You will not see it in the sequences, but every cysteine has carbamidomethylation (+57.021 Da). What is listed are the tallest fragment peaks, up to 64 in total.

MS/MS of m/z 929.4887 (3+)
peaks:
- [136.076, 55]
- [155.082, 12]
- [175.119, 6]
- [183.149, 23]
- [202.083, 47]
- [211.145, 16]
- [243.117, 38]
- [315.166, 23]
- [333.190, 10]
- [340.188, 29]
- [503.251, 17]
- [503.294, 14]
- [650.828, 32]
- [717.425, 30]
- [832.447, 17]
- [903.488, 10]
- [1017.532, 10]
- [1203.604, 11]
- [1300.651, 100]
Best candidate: SNLVGMGVIPLEYLPGENADTLGLTGR
Certainty: 90%
Modifications: none | Mass error: +4.4 ppm | Bonds covered: 11 of 26 | Protein match: Cytoplasmic aconitate hydratase (ACO1, A0A9L0STE1) | Residues: 923-949 | Species: Equus caballus | Residues whose order the peaks leave open: S1-N2, V4-L14, G16-E17, T21-L22, G23-L24, T25-G26
Ions assigned: 136.076 is imm(Y) | 155.082 is int PG | 175.119 is y1+ | 183.149 is int IP-CO | 202.083 is b2+ | 211.145 is int IP | 315.166 is b3+ | 333.190 is y3+ | 340.188 is int PLE | 503.251 is int PLEY | 503.294 is y5+ | 650.828 is y13++ | 717.425 is y7+ | 832.447 is y8+ | 903.488 is y9+ | 1017.532 is y10+ | 1203.604 is y12+ | 1300.651 is y13+

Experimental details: Sample from Equus caballus. The sample: material: synovial fluid; extract: ProteoMiner depleted. Enzymatic digestion was performed using trypsin. Instrument | Q Exactive.